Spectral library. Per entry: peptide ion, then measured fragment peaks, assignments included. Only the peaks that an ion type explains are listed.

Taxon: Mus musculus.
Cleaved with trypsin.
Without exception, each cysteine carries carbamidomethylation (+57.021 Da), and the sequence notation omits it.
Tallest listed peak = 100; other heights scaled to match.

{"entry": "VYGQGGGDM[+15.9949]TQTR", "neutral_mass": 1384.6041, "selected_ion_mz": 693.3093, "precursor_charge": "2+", "MZ": [101.07, 136.08, 175.12, 186.09, 221.09, 235.14, 243.11, 263.14, 276.17, 320.16, 349.15, 404.23, 406.17, 469.70, 505.27, 524.73, 533.73, 553.73, 562.25, 588.31, 634.77, 635.26, 643.78, 652.31, 684.30, 703.33, 760.36, 767.34, 817.38, 824.35, 874.40, 881.38, 938.40, 1002.46, 1049.44, 1059.48, 1066.46, 1106.45, 1123.48, 1222.55, 1286.55], "int": [13, 86, 13, 18, 8, 100, 4, 43, 15, 11, 13, 7, 4, 5, 14, 15, 5, 13, 5, 12, 5, 10, 8, 18, 5, 4, 7, 8, 20, 12, 66, 26, 93, 5, 4, 53, 8, 8, 57, 4, 4], "annotation": ["imm. Q", "imm. Y", "y1", "int(GQ)", "int(YG)", "a2", "int(GQG)", "b2", "y2", "b3", "int(YGQ)", "y3", "int(YGQG)", "y9(2+)", "y4", "y10-H2O(2+)", "y10(2+)", "y11-NH3(2+)", "y11(2+)", "y5-CH4SO", "y12-H2O(2+)", "y12-NH3(2+)", "y12(2+)", "y5", "precursor-H2O(2+)", "y6-CH4SO", "y7-CH4SO", "y6", "y8-CH4SO", "y7", "y9-CH4SO", "y8", "y9", "y10-CH4SO", "y10-NH3", "y11-CH4SO", "y10", "y11-NH3", "y11", "y12-CH4SO", "y12"]}
Estimated confidence: 0.99

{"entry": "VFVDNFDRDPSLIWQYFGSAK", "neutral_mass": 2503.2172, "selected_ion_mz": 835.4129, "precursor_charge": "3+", "MZ": [101.07, 120.08, 129.10, 130.09, 136.08, 147.11, 159.09, 218.15, 219.15, 247.14, 305.18, 315.14, 362.20, 478.21, 509.27, 637.79, 672.33, 782.38, 783.37, 800.39, 986.47, 1022.50, 1080.01, 1099.55, 1108.51, 1129.55, 1203.08, 1274.59, 1292.59, 1377.68, 1396.73, 1405.68, 1490.77, 1518.76], "int": [7, 95, 14, 6, 10, 15, 47, 11, 100, 69, 11, 18, 30, 6, 34, 13, 52, 7, 27, 45, 76, 14, 20, 22, 17, 29, 6, 14, 16, 11, 7, 23, 9, 16], "annotation": ["imm. Q", "imm. F", "y1-H2O", "y1-NH3", "imm. Y", "y1", "imm. W", "y2", "a2", "b2", "y3", "int(WQ)", "y4", "int(WQY)", "y5", "b11-H2O(2+)", "y6", "y7-H2O", "y7-NH3", "y7", "y8", "y17(2+)", "y18(2+)", "y9", "b9", "y19(2+)", "y20(2+)", "b11-H2O", "b11", "a12", "y12", "b12", "a13", "b13"]}
Estimated confidence: 0.99